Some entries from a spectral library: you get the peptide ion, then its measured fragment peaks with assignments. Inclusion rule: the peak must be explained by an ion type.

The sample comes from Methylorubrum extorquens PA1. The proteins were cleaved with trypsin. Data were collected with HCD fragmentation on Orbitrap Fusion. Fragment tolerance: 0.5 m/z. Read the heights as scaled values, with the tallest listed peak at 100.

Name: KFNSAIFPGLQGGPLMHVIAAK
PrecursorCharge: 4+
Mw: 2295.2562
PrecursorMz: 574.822
mz: [497.27, 745.27, 661.53, 120.11, 547.65, 602.73, 808.74, 662.54, 402.37, 319.86, 501.32, 644.46, 289.18, 769.70, 638.52, 147.11, 218.23, 530.49, 962.64, 502.43, 373.39, 770.63]
intensity: [100, 45, 45, 40, 27, 26, 14, 13, 12, 12, 11, 8, 8, 8, 7, 6, 6, 5, 5, 5, 4, 4]
label: ["y15+++", "y15++", "b6", "Imm-F", "y11++", "b11++", "b7", "b6 13C", "y4", "y6++", "y5", "b6-NH3", "y3", "y7", "y6", "y1", "y2", "b5-H2O", "b9", "y5 13C", "b3-NH3", "y7 13C"]
P(correct): 99%